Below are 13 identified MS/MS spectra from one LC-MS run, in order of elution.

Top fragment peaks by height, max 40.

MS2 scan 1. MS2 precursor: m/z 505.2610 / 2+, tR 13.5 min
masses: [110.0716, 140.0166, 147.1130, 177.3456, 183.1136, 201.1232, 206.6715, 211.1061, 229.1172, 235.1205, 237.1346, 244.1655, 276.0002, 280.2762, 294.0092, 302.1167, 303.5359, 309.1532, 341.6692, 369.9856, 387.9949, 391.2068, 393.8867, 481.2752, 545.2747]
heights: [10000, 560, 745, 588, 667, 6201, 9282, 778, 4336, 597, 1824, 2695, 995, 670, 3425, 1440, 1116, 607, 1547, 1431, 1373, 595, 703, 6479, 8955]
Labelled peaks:
147.11 → y1
244.17 → y2
391.21 → y3
545.27 → y5
341.67 → y6²⁺
229.12 → b2
481.28 → y5-CH4SO
211.11 → b2-H2O
201.12 → a2
235.12 → internal HP
237.13 → internal VH
302.12 → internal PGM(+15.99)
110.07 → imm H
Match: EVVHPGM(+15.99)PK - 98%
PTMs: oxidation on M7
From protein: Thermosome subunit (PFDSM3638_09940, A0A5C0XS07)

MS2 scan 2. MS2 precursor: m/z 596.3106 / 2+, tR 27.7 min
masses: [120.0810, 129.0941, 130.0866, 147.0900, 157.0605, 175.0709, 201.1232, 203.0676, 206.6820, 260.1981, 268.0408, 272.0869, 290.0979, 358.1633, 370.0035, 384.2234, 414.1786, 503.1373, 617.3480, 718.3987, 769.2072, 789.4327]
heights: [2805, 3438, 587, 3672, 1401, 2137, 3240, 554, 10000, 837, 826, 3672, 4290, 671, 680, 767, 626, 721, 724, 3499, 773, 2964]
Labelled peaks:
260.20 → y2
617.35 → y5
718.40 → y6
789.43 → y7
175.07 → b2
290.10 → b3
130.09 → y1-NH3
157.06 → b2-H2O
272.09 → b3-H2O
201.12 → internal TV
203.07 → internal SD
358.16 → internal VEE
Match: SSDLATVEEIK - 99%
PTMs: none

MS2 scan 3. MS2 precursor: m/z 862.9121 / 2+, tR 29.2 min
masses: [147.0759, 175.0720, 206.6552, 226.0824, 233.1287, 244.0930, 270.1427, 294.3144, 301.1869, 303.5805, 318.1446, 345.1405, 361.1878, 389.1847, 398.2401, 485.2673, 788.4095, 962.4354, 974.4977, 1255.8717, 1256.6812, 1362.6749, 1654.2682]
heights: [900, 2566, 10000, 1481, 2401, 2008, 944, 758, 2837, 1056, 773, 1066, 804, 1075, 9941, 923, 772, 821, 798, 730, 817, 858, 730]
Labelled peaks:
301.19 → y3
398.24 → y4
485.27 → y5
788.41 → y8
974.50 → y9
1362.67 → y13
175.07 → b2
244.09 → b3-H2O
345.14 → b4-H2O
147.08 → a2
318.14 → internal PYG
389.18 → internal WTT
Match: SSSTPYGAWTTTSPPGK - 90%
PTMs: none
From protein: Pyruvate synthase subunit PorB (porB, Q51805)

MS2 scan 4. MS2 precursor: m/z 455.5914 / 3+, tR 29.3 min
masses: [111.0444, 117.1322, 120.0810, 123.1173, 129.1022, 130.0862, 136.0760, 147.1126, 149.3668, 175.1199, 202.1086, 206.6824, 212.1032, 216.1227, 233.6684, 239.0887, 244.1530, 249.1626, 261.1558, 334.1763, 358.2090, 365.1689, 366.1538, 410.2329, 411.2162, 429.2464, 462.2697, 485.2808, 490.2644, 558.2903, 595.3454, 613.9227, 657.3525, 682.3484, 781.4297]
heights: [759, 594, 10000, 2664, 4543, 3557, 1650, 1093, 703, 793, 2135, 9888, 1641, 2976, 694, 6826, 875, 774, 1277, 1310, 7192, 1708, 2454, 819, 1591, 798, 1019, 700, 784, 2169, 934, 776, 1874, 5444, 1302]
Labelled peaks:
147.11 → y1
261.16 → y2
358.21 → y3
429.25 → y4
558.29 → y5
657.35 → y6
129.10 → y1-H2O
130.09 → y1-NH3
334.18 → internal GYI
462.27 → internal KGYI
120.08 → imm F
136.08 → imm Y
Match: VKGYIFVEAPNK - 99%
PTMs: none
From protein: Transcription elongation factor Spt5 (spt5, Q8TZK1)

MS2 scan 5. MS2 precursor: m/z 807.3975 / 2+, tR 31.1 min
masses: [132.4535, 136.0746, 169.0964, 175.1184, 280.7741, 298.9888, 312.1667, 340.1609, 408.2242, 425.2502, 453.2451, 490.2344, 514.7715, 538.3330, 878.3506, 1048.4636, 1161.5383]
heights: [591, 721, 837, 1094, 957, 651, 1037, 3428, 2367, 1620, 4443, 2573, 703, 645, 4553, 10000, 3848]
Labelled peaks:
175.12 → y1
490.23 → y4
878.35 → y8
1048.46 → y10
1161.54 → y11
340.16 → b5
453.25 → b6
312.17 → a5
425.25 → a6
169.10 → internal PA
Match: GGGPALIGIGESDSNNR - 90%
PTMs: none
From protein: Cell division protein FtsZ 2 (ftsZ2, Q8U3E3)

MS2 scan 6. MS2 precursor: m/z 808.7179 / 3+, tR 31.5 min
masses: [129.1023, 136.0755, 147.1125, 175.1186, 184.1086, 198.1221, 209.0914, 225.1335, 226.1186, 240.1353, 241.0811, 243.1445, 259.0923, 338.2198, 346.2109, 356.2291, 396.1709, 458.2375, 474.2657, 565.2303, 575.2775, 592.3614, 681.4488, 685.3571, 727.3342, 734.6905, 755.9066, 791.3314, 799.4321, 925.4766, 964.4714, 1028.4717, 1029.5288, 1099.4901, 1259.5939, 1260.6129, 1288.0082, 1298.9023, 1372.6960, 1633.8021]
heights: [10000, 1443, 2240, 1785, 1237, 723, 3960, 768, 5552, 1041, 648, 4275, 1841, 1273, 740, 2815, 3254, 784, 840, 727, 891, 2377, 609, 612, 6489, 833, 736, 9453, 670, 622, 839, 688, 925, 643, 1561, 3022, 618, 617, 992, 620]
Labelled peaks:
175.12 → y1
791.33 → y6
396.17 → y6²⁺
964.47 → b9
575.28 → b11²⁺
1633.80 → b15
727.33 → y6-CH4SO
136.08 → imm Y
Match: KISDNYGSVQGLEEIPEDM(+15.99)QR - 90%
PTMs: oxidation on M19
From protein: Vitamin B12-dependent ribonucleoside-diphosphate reductase (rnr, E7FHX6)

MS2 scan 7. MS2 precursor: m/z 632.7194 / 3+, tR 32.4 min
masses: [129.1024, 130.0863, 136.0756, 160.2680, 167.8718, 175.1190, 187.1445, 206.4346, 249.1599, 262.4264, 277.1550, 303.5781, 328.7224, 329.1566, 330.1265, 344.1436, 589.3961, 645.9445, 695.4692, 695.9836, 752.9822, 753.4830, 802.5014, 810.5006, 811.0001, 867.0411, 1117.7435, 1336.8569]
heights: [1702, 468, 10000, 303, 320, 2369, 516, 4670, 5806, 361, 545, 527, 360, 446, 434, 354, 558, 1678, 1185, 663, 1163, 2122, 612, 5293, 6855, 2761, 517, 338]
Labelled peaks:
175.12 → y1
589.40 → y10²⁺
645.94 → y11²⁺
695.47 → y12²⁺
752.98 → y13²⁺
810.50 → y14²⁺
867.04 → y15²⁺
277.16 → b2
249.16 → a2
330.13 → internal DDV
344.14 → internal LDD
136.08 → imm Y
811.00 → y14²⁺ iso1
Match: YLDDVIALKRPVPLKR - 90%
PTMs: none
From protein: Large ribosomal subunit protein uL22 (rpl22, Q8U003)

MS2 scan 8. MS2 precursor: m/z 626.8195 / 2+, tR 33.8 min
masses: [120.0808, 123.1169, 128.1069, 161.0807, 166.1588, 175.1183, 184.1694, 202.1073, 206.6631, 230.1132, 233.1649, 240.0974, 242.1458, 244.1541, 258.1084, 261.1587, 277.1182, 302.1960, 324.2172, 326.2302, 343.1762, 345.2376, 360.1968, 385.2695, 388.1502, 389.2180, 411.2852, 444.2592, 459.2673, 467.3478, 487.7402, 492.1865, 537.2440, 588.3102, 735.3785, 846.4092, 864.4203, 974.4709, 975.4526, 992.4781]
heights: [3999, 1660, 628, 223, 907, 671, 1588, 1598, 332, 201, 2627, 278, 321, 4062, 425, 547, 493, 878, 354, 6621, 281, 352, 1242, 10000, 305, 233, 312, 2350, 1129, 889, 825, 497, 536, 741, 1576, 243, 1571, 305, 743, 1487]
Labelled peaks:
175.12 → y1
360.20 → y3
459.27 → y4
588.31 → y5
735.38 → y6
864.42 → y7
992.48 → y8
261.16 → b2
389.22 → b3
343.18 → y3-NH3
846.41 → y7-H2O
974.47 → y8-H2O
975.45 → y8-NH3
487.74 → y8-H2O²⁺
233.16 → a2
120.08 → imm F
Match: FLQEFEVGQR - 99%
PTMs: none
From protein: Large ribosomal subunit protein eL21 (rpl21e, Q8U217)

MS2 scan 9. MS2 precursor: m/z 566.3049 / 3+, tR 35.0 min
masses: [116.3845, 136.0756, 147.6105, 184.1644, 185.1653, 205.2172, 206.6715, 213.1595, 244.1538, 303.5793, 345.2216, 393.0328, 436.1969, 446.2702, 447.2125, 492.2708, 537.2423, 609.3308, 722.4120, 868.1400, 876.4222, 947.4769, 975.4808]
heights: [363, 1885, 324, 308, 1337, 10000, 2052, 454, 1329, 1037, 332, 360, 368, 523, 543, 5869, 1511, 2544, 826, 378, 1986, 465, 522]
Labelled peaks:
345.22 → y3
446.27 → y4
609.33 → y5
722.41 → y6
876.42 → b8
975.48 → b9
136.08 → imm Y
Match: ALRDAGYEVIYTGIR - 90%
PTMs: none
From protein: Methylmalonyl-CoAmutase, subunit alpha (PF1946, Q8TZP1)

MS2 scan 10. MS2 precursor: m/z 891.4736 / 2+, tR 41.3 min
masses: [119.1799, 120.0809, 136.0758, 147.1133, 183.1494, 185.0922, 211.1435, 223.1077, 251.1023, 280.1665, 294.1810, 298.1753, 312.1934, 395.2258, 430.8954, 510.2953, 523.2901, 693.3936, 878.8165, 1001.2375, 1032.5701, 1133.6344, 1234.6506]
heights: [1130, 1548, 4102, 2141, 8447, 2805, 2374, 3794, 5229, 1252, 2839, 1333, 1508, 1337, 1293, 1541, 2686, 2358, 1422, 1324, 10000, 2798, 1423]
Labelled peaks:
147.11 → y1
523.29 → y4
693.39 → y6
1032.57 → y9
1133.63 → y10
1234.65 → y11
251.10 → b2
223.11 → a2
183.15 → internal PL-CO
185.09 → internal SP
211.14 → internal PL
280.17 → internal SPL-H2O
294.18 → internal PLT-H2O
298.18 → internal SPL
312.19 → internal PLT
510.30 → internal PLTTP
136.08 → imm Y
Match: SYSPLTTPIEGINYVK - 90%
PTMs: none
From protein: 4-vinyl reductase 4VR domain-containing protein (PFDSM3638_05240, A0A5C0XS83)

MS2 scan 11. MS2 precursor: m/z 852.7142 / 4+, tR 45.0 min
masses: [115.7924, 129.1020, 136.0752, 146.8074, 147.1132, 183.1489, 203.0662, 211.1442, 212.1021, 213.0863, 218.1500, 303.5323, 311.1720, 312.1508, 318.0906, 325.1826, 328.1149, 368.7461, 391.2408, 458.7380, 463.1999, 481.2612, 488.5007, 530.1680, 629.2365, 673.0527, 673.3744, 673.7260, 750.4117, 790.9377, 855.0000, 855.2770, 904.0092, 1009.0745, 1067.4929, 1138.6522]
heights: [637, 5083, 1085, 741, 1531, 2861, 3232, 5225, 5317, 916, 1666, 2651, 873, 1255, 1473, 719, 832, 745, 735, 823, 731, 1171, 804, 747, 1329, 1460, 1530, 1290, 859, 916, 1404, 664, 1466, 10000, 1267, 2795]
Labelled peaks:
147.11 → y1
218.15 → y2
904.01 → y16²⁺
1009.07 → y18²⁺
673.05 → y18³⁺
203.07 → b2
318.09 → b3
530.17 → b5
629.24 → b6
1067.49 → b10
129.10 → y1-H2O
312.15 → internal PDV
325.18 → internal PNI
136.08 → imm Y
Match: SDDPDVKPVNPNIPIVKLAEGQRLVFNAYAK - 90%
PTMs: none
From protein: DNA-directed RNA polymerase subunit Rpo3 (rpo3, Q8U0E4)

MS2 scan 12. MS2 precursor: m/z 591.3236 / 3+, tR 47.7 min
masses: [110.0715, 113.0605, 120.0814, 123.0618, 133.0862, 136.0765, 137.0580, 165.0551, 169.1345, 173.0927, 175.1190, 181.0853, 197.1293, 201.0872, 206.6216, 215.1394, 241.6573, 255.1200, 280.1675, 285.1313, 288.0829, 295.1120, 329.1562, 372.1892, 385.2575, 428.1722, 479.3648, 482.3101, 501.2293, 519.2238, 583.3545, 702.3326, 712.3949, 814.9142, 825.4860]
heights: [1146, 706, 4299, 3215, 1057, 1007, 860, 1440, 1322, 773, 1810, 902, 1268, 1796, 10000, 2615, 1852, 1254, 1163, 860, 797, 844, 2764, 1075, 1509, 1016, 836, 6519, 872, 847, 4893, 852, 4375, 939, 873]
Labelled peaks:
175.12 → y1
385.26 → y3
482.31 → y4
241.66 → y4²⁺
583.35 → y5
712.39 → y6
825.49 → y7
372.19 → b3-H2O
519.22 → b4-H2O
215.14 → a2
169.13 → internal PV-CO
197.13 → internal PV
295.11 → internal FM(+15.99)
120.08 → imm F
Match: EIFM(+15.99)PVTIIETPPLR - 90%
PTMs: oxidation on M4
From protein: Large ribosomal subunit protein uL3 (rpl3, Q8TZZ8)

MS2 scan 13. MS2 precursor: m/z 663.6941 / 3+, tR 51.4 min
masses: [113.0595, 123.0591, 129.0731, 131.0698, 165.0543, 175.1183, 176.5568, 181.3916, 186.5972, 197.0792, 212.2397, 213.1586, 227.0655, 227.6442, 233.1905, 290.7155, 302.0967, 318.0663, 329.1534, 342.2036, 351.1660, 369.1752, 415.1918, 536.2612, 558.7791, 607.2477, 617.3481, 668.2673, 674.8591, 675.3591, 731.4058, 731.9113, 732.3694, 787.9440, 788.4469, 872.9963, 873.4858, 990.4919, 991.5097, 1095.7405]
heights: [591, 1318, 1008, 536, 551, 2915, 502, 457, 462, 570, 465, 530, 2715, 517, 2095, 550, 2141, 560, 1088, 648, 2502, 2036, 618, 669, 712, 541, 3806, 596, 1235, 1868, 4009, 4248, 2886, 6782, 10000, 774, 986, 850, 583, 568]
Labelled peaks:
175.12 → y1
617.35 → y10²⁺
674.86 → y11²⁺
731.41 → y12²⁺
787.94 → y13²⁺
873.00 → y15²⁺
302.10 → b3
990.49 → y8-NH3
227.07 → b2-H2O
675.36 → b12-NH3²⁺
213.16 → internal IV
342.20 → internal ILD
731.91 → y12²⁺ iso1
788.45 → y13²⁺ iso1
Match: EDGIILDLIVREYGVER - 90%
PTMs: none

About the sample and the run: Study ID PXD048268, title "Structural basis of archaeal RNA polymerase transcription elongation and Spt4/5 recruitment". Taxonomy: Pyrococcus furiosus. His-tag pulldown on MagneHis beads from lysed cells, acetone precipitation, SDS-PAGE with 23 gel slices, in-gel trypsin digestion, C18 nanoLC, Q Exactive HF DDA Top30; Mascot-merged results per lane. Protease for the digest: trypsin. Recorded on Q Exactive HF.